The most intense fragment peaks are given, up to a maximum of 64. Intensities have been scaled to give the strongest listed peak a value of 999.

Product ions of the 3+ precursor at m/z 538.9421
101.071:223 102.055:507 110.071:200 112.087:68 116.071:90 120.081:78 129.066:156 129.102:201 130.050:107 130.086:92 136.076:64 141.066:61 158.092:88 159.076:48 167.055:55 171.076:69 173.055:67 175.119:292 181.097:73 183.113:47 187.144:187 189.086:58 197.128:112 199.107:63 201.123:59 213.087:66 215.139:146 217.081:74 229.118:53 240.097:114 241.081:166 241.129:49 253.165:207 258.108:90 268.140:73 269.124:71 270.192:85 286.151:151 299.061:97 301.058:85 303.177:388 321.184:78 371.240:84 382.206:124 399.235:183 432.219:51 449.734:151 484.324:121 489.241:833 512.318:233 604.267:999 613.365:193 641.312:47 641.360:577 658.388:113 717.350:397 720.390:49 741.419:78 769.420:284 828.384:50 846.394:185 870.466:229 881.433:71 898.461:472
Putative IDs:
- IRELEQELDGEQR | confident, 99%
Modifications: none; Calculated mass: 1613.8009 Da; Error: +2.2 ppm; Explained intensity: 74%; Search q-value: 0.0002; Measured neutral mass: 1613.804 Da; Stretches of unproven order: I1-R2
Ion assignments:
- 101.071: imm Q
- 102.055: imm E
- 112.087: imm R-NH3
- 158.092: y1-NH3+
- 173.055: int(DG)
- 175.119: y1+
- 201.123: int(LD-CO)
- 229.118: int(LD)
- 240.097: int(EQ-H2O)
- 253.165: b2-NH3+
- 258.108: int(EQ)
- 270.192: b2+
- 286.151: y2-NH3+
- 303.177: y2+
- 321.184: b5++
- 371.240: a3+
- 382.206: b3-NH3+
- 399.235: b3+
- 432.219: y3+
- 449.734: b7++
- 484.324: a4+
- 489.241: y4+
- 512.318: b4+
- 604.267: y5+
- 613.365: a5+
- 641.360: b5+
- 717.350: y6+
- 741.419: a6+
- 769.420: b6+
- 828.384: y7-H2O+
- 846.394: y7+
- 870.466: a7+
- 881.433: b7-NH3+
- 898.461: b7+

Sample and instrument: Sampled organism(s): Brugia malayi. Sample conditions: material: whole worms; time: adult male; treatment: PNGase F deglycosylation in 18O water; extract: total tryptic peptides (no enrichment). Digestion enzyme: trypsin. The spectra were recorded on Q Exactive.